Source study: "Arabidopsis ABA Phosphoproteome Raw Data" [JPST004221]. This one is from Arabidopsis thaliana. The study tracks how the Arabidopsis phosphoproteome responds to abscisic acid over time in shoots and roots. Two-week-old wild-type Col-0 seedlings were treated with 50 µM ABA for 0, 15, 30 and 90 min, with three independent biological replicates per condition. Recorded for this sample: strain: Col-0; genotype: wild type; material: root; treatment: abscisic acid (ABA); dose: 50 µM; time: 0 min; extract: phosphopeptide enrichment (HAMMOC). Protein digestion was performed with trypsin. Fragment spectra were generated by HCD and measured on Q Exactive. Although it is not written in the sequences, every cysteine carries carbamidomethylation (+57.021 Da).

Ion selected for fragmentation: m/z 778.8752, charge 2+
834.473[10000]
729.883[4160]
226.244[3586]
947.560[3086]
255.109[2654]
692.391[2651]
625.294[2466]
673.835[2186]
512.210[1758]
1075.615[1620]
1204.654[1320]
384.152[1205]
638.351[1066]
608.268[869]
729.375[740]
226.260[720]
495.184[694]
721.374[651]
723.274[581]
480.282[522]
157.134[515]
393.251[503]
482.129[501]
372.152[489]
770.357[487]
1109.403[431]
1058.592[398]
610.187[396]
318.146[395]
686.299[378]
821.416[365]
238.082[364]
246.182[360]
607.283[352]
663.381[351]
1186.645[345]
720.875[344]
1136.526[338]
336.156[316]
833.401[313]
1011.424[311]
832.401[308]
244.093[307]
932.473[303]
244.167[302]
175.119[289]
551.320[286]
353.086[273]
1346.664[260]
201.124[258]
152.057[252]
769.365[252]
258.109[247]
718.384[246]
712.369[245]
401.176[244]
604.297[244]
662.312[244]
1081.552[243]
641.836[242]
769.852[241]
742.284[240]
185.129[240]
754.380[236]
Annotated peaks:
  244.093 NE internal
  246.182 y2
  255.109 b3-H3PO4
  258.109 EQ internal
  353.086 b3
  372.152 NEQ internal
  384.152 b4-H3PO4
  393.251 y3
  480.282 y4
  482.129 b4
  512.210 b5-H3PO4
  551.320 y5
  610.187 b5
  625.294 b6-H3PO4
  638.351 y6
  723.274 b6
  729.883 prec-H3PO4²⁺
  770.357 prec-NH3²⁺
  821.416 b8-H3PO4
  834.473 y8
  947.560 y9
  1058.592 y10-NH3
  1075.615 y10
  1186.645 y11-H2O
  1204.654 y11
Putative IDs:
* S[Phospho]ANEQLPVSASFVK (secure)
Modified residues: phosphorylation on S1; Chemical formula: C65H106N17O25P; Theoretical neutral mass: 1555.7283 Da; Explained intensity: 62%